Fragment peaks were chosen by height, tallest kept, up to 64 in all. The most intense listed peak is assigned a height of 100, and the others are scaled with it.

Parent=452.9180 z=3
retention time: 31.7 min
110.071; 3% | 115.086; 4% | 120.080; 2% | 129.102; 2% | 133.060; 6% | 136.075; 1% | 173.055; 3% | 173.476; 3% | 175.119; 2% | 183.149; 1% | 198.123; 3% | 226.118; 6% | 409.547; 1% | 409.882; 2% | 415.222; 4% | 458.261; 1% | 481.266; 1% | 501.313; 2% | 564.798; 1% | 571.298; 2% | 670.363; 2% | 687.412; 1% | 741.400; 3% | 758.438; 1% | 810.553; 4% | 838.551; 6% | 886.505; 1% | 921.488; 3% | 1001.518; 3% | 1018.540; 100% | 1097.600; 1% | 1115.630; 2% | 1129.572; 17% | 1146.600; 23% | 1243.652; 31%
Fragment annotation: 921.488: y8; 1018.540: y9; 1146.600: y10; 1243.652: y11; 415.222: y11^3; 571.298: y5-NH3; 741.400: y7-NH3; 1001.518: y9-NH3; 1129.572: y10-NH3; 564.798: y10-H2O^2; 183.149: a2; 198.123: internal PQ-CO; 226.118: internal PQ; 136.075: imm. Y
Best candidate: LPQPYAVARREG
Chance of being right: 0.99
Precursor error: +0.9 ppm | Intensity explained: 80% | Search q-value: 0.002 | Neutral mass: 1355.732 Da | Order taken from the database: Y5-G12

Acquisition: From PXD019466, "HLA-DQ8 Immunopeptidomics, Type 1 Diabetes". This sample is of Homo sapiens origin. Sample details: material: B lymphoblastoid cells (EBV-transformed), HLA-DQ8 immunopurified peptides; extract: anti-HLA-DQ immunoaffinity, acid elution. Was there a digestion step? No, the peptides were measured without protease treatment. MS instrument: Orbitrap Fusion.